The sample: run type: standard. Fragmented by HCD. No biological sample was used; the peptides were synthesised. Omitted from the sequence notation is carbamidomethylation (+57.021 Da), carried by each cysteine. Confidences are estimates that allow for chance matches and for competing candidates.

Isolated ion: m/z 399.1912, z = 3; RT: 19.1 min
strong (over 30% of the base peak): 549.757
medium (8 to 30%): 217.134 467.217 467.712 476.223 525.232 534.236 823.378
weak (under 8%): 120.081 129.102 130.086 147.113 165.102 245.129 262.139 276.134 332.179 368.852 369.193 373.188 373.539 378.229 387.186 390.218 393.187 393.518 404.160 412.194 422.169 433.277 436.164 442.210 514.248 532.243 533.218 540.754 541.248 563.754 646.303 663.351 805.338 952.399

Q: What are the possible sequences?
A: PFQCLKCDK (prob. 0.99)

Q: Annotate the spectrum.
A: y8^2 at 549.76 | y7^2 at 476.22 | b8^2 at 525.23 | a2 at 217.13 | y7-H2O^2 at 467.22 | y6 at 823.38 | y1-H2O at 129.10 | y3 at 422.17 | y1 at 147.11 | b4 at 533.22 | b2 at 245.13 | parent-NH3^3 at 393.52 | internal-FQ at 276.13 | y1-NH3 at 130.09 | y6^2 at 412.19 | F immonium at 120.08 | b3 at 373.19 | y5 at 663.35 | parent-H2O^3 at 393.19 | y3-H2O at 404.16 | internal-FQC at 436.16 | y8-NH3^2 at 541.25 | y2 at 262.14 | y8-H2O^2 at 540.75 | y5^2 at 332.18 | b5 at 646.30